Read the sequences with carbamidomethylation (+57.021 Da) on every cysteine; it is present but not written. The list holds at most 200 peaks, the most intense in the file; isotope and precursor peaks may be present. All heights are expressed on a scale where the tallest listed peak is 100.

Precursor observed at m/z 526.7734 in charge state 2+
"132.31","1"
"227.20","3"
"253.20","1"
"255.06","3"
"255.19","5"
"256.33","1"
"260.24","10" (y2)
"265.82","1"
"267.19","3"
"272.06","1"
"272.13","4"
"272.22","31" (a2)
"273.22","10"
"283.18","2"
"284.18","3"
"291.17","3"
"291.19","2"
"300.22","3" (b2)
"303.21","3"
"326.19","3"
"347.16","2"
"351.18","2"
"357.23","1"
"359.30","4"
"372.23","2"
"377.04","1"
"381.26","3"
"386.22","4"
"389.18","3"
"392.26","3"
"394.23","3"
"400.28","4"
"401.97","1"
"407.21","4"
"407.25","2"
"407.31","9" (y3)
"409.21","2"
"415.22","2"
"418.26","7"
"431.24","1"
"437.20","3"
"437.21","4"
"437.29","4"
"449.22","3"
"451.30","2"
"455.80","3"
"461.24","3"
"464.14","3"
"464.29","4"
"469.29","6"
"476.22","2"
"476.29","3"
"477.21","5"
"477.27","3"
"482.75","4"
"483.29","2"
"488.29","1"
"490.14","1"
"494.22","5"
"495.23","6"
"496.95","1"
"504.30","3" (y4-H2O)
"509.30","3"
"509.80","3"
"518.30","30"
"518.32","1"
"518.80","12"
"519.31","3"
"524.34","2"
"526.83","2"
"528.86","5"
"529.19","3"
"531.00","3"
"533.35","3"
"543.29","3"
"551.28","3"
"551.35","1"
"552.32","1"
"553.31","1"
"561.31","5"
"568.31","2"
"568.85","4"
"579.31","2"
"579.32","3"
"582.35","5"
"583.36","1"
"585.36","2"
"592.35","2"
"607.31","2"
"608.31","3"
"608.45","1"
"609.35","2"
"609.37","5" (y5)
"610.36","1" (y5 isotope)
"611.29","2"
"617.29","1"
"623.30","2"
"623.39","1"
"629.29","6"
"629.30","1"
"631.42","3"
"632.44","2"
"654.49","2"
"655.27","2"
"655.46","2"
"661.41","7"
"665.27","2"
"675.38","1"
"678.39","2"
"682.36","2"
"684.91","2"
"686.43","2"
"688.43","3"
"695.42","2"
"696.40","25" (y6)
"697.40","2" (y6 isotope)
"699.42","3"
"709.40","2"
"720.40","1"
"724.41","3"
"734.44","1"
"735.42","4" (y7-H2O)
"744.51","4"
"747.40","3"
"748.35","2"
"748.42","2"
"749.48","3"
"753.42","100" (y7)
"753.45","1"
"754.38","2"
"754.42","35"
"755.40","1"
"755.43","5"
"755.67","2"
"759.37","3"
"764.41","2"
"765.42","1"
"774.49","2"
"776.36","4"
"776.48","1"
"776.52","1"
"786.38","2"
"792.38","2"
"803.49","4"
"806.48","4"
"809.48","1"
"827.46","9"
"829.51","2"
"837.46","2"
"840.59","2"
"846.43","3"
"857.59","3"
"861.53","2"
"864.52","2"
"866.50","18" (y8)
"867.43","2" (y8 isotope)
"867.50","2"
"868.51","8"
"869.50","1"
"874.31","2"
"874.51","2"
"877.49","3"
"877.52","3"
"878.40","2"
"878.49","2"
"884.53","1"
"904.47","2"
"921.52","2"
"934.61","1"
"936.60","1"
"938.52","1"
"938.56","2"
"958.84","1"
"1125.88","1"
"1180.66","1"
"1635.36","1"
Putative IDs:
1. WIGSSDFLK [0.99]
Modifications: none
Formula: C50H73N11O14
Precursor mass error: -1.5 ppm
Share of listed intensity explained: 31%
Backbone bonds with an ion: 6 of 8
Protein match: Dolichyl-diphosphooligosaccharide--protein glycosyltransferase subunit WBP1 (WBP1, P33767)
Position in protein: 231-239
Precursor neutral mass: 1051.532 Da
Order not shown by the fragments: S5-D6, L8-K9

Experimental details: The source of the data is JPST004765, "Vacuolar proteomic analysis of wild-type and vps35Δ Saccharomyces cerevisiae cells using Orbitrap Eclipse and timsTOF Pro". Biological source: Saccharomyces cerevisiae. Vacuoles isolated from stationary-phase yeast cells; label-free LC-MS/MS acquired on Orbitrap Eclipse and timsTOF Pro for cross-validation. The proteins underwent trypsin digestion. Low-resolution MS/MS; allow 0.5 m/z on fragment masses.